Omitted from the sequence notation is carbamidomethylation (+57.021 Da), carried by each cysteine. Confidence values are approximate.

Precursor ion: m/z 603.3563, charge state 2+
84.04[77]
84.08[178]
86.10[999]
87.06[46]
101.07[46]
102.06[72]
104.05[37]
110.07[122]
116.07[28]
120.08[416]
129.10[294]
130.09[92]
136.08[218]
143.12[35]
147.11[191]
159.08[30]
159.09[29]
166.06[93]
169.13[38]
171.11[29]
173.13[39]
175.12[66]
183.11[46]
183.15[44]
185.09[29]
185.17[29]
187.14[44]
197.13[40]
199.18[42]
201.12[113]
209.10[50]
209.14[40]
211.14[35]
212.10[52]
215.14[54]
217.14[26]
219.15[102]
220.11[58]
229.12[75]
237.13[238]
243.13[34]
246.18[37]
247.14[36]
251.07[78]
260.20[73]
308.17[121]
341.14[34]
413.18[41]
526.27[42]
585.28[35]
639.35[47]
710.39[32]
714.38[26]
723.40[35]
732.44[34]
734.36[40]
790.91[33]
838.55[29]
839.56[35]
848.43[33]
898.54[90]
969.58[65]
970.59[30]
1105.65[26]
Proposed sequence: VHAPWELLIK
Match probability: 90%
Chemical formula: C59H92N14O13; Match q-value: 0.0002; Neutral mass: 1204.698 Da; Order not shown by the fragments: V1-H2, P4-L8
Ion assignments: 84.04 = imm(E-H2O), 84.08 = imm(K-NH3), 86.10 = imm(L/I), 102.06 = imm(E), 110.07 = imm(H), 129.10 = y1-H2O, 130.09 = y1-NH3, 147.11 = y1, 159.09 = imm(W), 209.14 = a2, 237.13 = b2, 260.20 = y2, 308.17 = b3, 413.18 = int. PWE, 526.27 = int. PWEL, 639.35 = int. PWELL, 898.54 = y7, 969.58 = y8

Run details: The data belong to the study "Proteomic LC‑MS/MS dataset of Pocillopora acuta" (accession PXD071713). Sample origin: Pocillopora acuta. Sample conditions: material: whole larvae (pool of 10); time: planula larva. Proteins were subjected to digestion with trypsin. Spectra from Q Exactive HF, fragmentation method HCD.